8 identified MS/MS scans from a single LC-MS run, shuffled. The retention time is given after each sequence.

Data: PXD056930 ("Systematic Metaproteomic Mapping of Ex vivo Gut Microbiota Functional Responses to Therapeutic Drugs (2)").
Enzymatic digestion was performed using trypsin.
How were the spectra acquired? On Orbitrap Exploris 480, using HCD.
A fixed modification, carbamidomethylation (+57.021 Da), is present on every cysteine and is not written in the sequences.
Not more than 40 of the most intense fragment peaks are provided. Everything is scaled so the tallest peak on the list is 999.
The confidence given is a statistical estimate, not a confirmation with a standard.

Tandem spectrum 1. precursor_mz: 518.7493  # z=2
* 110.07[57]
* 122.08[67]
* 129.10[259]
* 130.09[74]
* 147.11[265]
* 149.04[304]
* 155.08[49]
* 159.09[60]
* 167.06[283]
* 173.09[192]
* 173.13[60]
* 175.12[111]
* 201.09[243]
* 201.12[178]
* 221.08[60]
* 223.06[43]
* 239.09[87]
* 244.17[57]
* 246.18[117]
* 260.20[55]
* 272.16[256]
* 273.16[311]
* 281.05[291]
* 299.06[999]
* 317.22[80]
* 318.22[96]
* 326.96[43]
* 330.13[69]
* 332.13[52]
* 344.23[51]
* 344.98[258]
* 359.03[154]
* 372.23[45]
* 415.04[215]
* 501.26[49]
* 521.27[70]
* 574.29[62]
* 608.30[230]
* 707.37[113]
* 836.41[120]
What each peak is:
175.12  y1 +R
521.27  y5
608.30  y6 +S
707.37  y7 +V
836.41  y8 +E
201.09  b2 +AE
330.13  b3 +E
173.09  a2
Peptide candidates:
1) AEEVSSATSR (confidence 0.99)
Elution time: 7.0 minutes

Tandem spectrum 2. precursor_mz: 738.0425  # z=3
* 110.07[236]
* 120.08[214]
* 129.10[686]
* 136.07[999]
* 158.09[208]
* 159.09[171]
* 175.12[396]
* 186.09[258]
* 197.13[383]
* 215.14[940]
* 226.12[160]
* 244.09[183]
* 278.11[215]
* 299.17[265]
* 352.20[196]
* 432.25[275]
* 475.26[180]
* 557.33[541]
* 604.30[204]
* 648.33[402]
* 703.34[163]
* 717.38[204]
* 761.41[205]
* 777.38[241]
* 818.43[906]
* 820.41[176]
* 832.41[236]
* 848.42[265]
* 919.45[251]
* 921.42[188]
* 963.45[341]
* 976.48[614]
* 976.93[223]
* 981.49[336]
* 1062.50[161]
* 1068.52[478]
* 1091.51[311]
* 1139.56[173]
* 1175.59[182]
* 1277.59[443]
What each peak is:
175.12  y1 +R
432.25  y4 +SLG
648.33  y6 +TD
761.41  y7 +L
818.43  y8 +G
981.49  y9 +Y
1068.52  y10 +S
1139.56  y11 +A
215.14  b2 +TL
352.20  b3 +H
777.38  b7
848.42  b8 +A
919.45  b9 +A
976.48  b10 +G
158.09  y1-NH3
197.13  b2-H2O
226.12  int AGP
299.17  int VAAG
110.07  immonium H
136.07  immonium Y
Peptide candidates:
1) TLHPDNVAAGPASYGLTDSLGR (confidence 0.90)
Likely co-fragmented peptide: EIQDSAYKWQMDIEKGDR [z=3] - y4 475.26, y5 604.30, y6 717.38, y7 832.41, y8 963.45, y9 1091.51, y10 1277.59
Elution time: 33.5 minutes

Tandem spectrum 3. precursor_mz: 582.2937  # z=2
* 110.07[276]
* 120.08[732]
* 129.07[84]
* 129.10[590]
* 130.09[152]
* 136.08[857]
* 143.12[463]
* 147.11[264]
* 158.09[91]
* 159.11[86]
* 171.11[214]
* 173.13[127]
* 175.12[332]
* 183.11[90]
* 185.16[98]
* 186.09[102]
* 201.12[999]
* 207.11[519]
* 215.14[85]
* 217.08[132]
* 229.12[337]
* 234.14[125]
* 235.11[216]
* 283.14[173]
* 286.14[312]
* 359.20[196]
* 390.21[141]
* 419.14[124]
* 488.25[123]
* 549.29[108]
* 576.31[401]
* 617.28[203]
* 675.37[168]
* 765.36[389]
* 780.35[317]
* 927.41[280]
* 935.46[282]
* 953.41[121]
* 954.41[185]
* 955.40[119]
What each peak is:
147.11  y1 +K
234.14  y2 +S
549.29  y5 +SDI
765.36  y7 +TD
935.46  y9 +GI
229.12  b2 +DL
286.14  b3 +G
129.10  y1-H2O
130.09  y1-NH3
201.12  a2
419.14  int TDSD
Peptide candidates:
1) DLGITDSDISK (confidence 0.99)
Likely co-fragmented peptide: AVVMDHDANIVSVSQR [z=3] - b2 171.11, y1 175.12, y3 390.21, y5 576.31, y6 675.37, b9 953.41
Elution time: 25.4 minutes

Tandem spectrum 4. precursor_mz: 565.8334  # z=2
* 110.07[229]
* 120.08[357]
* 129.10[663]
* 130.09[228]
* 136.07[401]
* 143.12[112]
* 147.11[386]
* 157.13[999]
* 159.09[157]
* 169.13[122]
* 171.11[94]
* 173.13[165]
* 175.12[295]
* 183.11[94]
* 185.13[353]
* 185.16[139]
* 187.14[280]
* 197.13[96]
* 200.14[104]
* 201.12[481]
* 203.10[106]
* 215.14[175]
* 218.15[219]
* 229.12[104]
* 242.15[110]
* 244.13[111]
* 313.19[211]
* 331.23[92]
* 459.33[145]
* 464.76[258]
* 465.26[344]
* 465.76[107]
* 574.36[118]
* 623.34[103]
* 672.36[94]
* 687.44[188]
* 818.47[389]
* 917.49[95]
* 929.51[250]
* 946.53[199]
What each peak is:
147.11  y1 +K
218.15  y2 +A
331.23  y3 +L
459.33  y4 +K
574.36  y5 +D
687.44  y6 +L
818.47  y7 +M
946.53  y8 +Q
185.13  b2 +AL
313.19  b3 +Q
129.10  y1-H2O
130.09  y1-NH3
200.14  y2-H2O
201.12  y2-NH3
929.51  y8-NH3
464.76  y8-H2O²⁺
465.26  y8-NH3²⁺
157.13  a2
229.12  int LD
242.15  int LQ
244.13  int DK
Peptide candidates:
1) ALQMLDKLAK (confidence 0.99)
Elution time: 30.1 minutes

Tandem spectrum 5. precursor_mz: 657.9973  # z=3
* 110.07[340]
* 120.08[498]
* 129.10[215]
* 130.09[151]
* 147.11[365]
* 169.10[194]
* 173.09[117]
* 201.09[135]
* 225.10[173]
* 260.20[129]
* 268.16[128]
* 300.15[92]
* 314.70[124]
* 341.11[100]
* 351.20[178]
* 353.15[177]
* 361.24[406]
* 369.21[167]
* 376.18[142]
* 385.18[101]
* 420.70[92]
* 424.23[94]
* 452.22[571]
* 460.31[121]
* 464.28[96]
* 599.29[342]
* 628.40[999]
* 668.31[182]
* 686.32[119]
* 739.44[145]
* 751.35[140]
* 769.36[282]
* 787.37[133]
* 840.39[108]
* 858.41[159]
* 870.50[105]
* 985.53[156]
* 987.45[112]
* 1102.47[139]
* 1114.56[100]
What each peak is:
147.11  y1 +K
260.20  y2 +I
361.24  y3 +T
460.31  y4 +V
628.40  y6 +PA
314.70  y6²⁺
870.50  y8 +NQ
985.53  y9 +D
1114.56  y10 +E
225.10  b2 +HS
353.15  b3 +Q
452.22  b4 +V
599.29  b5 +F
300.15  b5²⁺
686.32  b6 +S
787.37  b7 +T
858.41  b8 +A
987.45  b9 +E
1102.47  b10 +D
129.10  y1-H2O
130.09  y1-NH3
739.44  y7-NH3
668.31  b6-H2O
769.36  b7-H2O
385.18  b7-H2O²⁺
840.39  b8-H2O
420.70  b8-H2O²⁺
424.23  a4
169.10  int PA
173.09  int TA
201.09  int AE
268.16  int PAV
369.21  int PAVT
110.07  immonium H
120.08  immonium F
Peptide candidates:
1) HSQVFSTAEDNQPAVTIK (confidence 0.99)
Elution time: 25.6 minutes

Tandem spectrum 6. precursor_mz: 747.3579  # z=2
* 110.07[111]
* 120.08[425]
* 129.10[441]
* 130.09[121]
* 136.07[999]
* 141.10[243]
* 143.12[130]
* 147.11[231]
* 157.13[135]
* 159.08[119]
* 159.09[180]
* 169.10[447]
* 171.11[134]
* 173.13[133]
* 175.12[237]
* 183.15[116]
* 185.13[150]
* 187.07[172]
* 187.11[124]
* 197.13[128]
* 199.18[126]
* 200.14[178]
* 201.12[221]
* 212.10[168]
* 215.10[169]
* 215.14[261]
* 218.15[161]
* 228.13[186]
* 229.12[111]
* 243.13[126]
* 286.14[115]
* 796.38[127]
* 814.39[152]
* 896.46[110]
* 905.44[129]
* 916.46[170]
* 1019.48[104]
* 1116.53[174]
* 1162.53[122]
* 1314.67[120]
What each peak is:
147.11  y1 +K
218.15  y2 +A
905.44  y7
1019.48  y8 +N
1116.53  y9 +P
215.10  b2 +VD
129.10  y1-H2O
130.09  y1-NH3
200.14  y2-H2O
201.12  y2-NH3
187.11  a2
136.07  immonium Y
159.09  immonium W
Peptide candidates:
1) VDYPNWSWIDAK (confidence 0.99)
Elution time: 47.0 minutes

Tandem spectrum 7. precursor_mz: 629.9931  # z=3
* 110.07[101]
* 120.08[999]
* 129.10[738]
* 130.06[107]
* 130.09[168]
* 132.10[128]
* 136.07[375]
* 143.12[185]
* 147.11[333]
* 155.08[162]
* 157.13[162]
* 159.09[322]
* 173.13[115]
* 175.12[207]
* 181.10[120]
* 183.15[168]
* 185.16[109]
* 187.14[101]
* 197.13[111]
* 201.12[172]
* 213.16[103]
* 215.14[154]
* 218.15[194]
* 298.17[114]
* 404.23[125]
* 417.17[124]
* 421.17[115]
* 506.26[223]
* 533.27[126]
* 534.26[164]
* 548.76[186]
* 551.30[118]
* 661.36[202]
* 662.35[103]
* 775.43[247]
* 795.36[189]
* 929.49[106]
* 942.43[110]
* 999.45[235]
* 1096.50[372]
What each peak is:
147.11  y1 +K
218.15  y2 +A
404.23  y3 +W
551.30  y4 +F
795.36  y6 +DE
942.43  y7 +F
999.45  y8 +G
1096.50  y9 +P
548.76  y9²⁺
129.10  y1-H2O
130.09  y1-NH3
201.12  y2-NH3
421.17  b4-NH3
533.27  b5-H2O
534.26  b5-NH3
661.36  b6-H2O
662.35  b6-NH3
775.43  b7-NH3
929.49  b9-NH3
155.08  int PG
417.17  int PGFD
120.08  immonium F
159.09  immonium W
Peptide candidates:
1) QPDPIKLPGFDEFWAK (confidence 0.99)
Elution time: 50.8 minutes

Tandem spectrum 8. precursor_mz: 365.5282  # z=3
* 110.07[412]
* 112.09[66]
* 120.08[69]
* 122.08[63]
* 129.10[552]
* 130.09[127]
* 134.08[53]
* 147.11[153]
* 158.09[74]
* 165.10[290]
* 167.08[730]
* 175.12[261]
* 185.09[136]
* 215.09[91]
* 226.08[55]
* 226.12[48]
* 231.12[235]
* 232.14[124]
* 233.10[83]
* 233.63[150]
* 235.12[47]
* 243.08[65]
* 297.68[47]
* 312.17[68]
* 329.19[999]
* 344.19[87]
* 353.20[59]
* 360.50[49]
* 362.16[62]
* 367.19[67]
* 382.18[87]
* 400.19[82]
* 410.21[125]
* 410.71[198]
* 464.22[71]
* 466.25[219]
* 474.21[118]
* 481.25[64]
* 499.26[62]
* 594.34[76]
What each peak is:
147.11  y1 +K
400.19  b3 +ENR
499.26  b4 +V
367.19  b6²⁺ +PH
129.10  y1-H2O
130.09  y1-NH3
344.19  y3-H2O
226.08  b2-H2O
382.18  b3-H2O
481.25  b4-H2O
110.07  immonium H
112.09  immonium R-NH3
Peptide candidates:
1) ENRVPHNTK (confidence 0.99)
Elution time: 3.7 minutes